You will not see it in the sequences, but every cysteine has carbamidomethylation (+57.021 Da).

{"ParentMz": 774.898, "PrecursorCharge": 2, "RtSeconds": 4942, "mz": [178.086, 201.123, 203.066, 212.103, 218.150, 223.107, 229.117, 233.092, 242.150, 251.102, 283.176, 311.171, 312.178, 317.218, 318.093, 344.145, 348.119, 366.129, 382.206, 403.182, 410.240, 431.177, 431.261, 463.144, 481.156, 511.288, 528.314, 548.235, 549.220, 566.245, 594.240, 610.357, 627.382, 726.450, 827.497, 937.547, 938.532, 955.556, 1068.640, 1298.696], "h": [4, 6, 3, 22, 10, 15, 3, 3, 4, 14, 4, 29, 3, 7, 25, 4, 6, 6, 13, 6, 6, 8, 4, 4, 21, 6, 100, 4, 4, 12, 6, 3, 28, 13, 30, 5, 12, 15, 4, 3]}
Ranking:
1) YSDDLQTVVPNVAK (secure, 99%)
Bond coverage: 11 of 13
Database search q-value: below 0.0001
Protein match: Oligopeptide ABC transporter, periplasmic oligopeptide-binding protein (SPO0706, Q5LVJ5)
Residues whose order the peaks leave open: Y1-S2, A13-K14
Peak labels: 201.123 is y2-NH3, 203.066 is SD internal, 212.103 is PN internal, 218.150 is y2, 223.107 is a2, 229.117 is DL internal, 233.092 is b2-H2O, 242.150 is LQ internal, 251.102 is b2, 311.171 is VPN internal, 317.218 is y3, 318.093 is SDD internal, 344.145 is DDL internal, 348.119 is b3-H2O, 366.129 is b3, 382.206 is PNVA internal, 410.240 is VVPN internal, 431.177 is SDDL internal, 431.261 is y4, 463.144 is b4-H2O, 481.156 is b4, 511.288 is y5-NH3, 528.314 is y5, 566.245 is a5, 594.240 is b5, 610.357 is y6-NH3, 627.382 is y6, 726.450 is y7, 827.497 is y8, 937.547 is y9-H2O, 938.532 is y9-NH3, 955.556 is y9, 1068.640 is y10, 1298.696 is y12

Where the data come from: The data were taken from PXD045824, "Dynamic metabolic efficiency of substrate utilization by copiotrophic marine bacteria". Species listed for the study: Alteromonas macleodii and Ruegeria pomeroyi DSS-3. The protease used was trypsin. The measurements were made on Orbitrap Fusion.